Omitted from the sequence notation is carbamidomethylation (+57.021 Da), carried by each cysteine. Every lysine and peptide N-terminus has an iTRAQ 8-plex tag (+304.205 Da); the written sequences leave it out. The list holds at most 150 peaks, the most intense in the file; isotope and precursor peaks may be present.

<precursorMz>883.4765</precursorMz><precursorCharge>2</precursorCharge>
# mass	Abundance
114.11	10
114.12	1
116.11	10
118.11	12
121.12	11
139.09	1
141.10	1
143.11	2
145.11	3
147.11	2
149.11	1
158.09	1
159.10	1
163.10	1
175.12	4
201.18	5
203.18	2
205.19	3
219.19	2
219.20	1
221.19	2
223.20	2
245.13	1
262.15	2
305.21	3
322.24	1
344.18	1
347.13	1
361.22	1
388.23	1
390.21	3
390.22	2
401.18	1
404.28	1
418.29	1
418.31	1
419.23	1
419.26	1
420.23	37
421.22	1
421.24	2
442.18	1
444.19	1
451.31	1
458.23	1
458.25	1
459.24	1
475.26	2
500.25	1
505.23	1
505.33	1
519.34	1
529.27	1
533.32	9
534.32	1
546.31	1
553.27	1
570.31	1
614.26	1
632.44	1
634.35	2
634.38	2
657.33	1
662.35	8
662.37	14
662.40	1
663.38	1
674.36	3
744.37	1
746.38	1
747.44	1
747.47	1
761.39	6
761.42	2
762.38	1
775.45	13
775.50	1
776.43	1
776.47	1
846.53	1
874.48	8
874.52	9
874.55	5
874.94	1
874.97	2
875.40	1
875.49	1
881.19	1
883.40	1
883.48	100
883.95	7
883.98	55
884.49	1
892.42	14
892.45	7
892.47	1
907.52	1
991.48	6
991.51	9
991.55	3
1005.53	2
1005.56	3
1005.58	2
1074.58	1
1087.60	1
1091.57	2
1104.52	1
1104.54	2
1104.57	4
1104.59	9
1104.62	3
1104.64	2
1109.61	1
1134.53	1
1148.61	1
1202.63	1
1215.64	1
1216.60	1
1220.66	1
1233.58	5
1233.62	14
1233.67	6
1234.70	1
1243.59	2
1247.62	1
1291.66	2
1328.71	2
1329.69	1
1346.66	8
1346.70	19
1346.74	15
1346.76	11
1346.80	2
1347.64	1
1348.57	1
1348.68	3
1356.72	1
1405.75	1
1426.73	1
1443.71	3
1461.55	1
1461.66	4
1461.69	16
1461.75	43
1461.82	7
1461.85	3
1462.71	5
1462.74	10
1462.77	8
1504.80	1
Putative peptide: DIELVMSQANVSR, firm
Monoisotopic mass: 1764.9347 Da
Precursor mass error: +2.1 ppm
Intensity explained: 57%
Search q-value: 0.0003
Protein: NAC-A/B domain-containing protein (NACA, A0ABI7X7B7)
Position in protein: 260-272
Taxon: Felis catus
What each peak is: reporter ion = 114.11; reporter ion = 114.12; reporter ion = 116.11; reporter ion = 118.11; reporter ion = 121.12; y1-NH3 = 158.09; y1 = 175.12; y2 = 262.15; y3 = 361.22; int(SQAN) = 401.18; b1 = 420.23; y4-NH3 = 458.23; y4 = 475.26; a2 = 505.33; y5-NH3 = 529.27; b2 = 533.32; y5 = 546.31; a3 = 634.38; y6-NH3 = 657.33; b3 = 662.37; y6 = 674.36; y7-NH3 = 744.37; y7 = 761.39; b4 = 775.45; precursor-H2O²⁺ = 874.48; b5 = 874.52; precursor-NH3²⁺ = 874.94; y8-NH3 = 875.40; precursor²⁺ = 883.48; precursor²⁺+i = 883.98; precursor²⁺+2i = 884.49; y8 = 892.42; y9 = 991.51; b6 = 1005.56; b7-H2O = 1074.58; y10 = 1104.59; b8-H2O = 1202.63; y11-NH3 = 1216.60; b8 = 1220.66; y11 = 1233.62; y12-H2O = 1328.71; y12-NH3 = 1329.69; y12 = 1346.70; b10 = 1405.75; b11 = 1504.80

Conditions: In terms of species, the sample is from Felis catus. Peptides were produced with trypsin as the protease. The instrument was TripleTOF 5600.